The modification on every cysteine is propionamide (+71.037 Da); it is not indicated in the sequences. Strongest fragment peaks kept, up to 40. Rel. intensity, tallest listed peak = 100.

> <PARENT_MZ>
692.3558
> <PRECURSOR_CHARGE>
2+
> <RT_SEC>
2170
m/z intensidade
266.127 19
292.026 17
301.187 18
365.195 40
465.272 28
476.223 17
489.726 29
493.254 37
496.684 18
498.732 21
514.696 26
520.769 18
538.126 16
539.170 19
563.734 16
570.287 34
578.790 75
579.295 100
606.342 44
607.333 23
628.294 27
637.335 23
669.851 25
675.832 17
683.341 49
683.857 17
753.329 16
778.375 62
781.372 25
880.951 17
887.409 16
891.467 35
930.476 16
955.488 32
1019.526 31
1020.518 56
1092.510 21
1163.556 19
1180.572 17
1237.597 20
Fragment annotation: 778.375 = y7, 891.467 = y8, 1019.526 = y9, 578.790 = y10^2, 365.195 = b4, 493.254 = b5, 606.342 = b6, 498.732 = b9^2, 1180.572 = b11, 1237.597 = b12, 570.287 = y10-17^2, 476.223 = b5-17, 489.726 = b9-18^2, 1092.510 = b10-17, 1163.556 = b11-17, 683.341 = precursor-18^2, 266.127 = int HQ, 579.295 = y10^2 M+1
ID: GAVHQLCQ[Deamidated]SLAGK
Posterior probability: 95%
Theoretical neutral mass: 1382.6976 Da
Error: -0.4 ppm
Backbone bonds with an ion: 7 of 12
Protein: Dihydropteridine reductase (QDPR, P09417)
Taxon: Homo sapiens
Observed mass: 1382.697 Da
Residues whose order the peaks leave open: G1-V3, C7-S9, L10-A11

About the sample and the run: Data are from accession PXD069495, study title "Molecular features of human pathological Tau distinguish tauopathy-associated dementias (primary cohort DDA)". The sample analysed here came from Homo sapiens. Recorded for this sample: material: cerebral cortex; clinical group: chronic traumatic encephalopathy; extract: sarkosyl-insoluble fraction. The sample was digested using trypsin. Instrument for these spectra: timsTOF Pro.